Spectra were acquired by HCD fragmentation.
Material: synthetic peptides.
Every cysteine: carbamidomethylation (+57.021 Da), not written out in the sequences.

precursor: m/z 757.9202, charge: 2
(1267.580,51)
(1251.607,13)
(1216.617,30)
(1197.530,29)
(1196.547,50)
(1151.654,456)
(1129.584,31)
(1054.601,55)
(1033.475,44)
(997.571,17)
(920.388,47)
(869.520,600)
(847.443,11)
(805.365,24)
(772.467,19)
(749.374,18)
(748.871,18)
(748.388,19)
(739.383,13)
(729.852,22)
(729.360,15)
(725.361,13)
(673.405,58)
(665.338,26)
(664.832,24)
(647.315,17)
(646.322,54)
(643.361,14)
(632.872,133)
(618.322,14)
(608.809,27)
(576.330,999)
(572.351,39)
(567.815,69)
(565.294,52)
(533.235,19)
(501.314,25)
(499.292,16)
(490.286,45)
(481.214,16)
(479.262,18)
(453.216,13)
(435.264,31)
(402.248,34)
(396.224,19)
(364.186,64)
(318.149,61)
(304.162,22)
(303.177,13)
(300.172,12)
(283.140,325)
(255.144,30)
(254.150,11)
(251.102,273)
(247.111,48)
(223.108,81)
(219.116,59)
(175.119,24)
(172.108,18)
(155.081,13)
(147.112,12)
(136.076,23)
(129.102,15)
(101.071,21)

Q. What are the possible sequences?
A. SYIPGQPVTAVVQR
Est. probability: 0.99
Runners-up: none

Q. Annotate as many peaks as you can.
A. 175.119 y1, 303.177 y2, 402.248 y3, 501.314 y4, 572.351 y5, 673.405 y6, 772.467 y7, 869.520 y8, 435.264 y8++, 997.571 y9, 499.292 y9++, 1054.601 y10, 1151.654 y11, 576.330 y11++, 632.872 y12++, 251.102 b2, 364.186 b3, 646.322 b6, 490.286 y9-H2O++, 567.815 y11-NH3++, 725.361 b7-H2O, 223.108 a2, 618.322 a6, 155.081 internal PG, 283.140 internal PGQ, 396.224 internal IPGQ, 479.262 internal PGQPV, 101.071 imm Q, 136.076 imm Y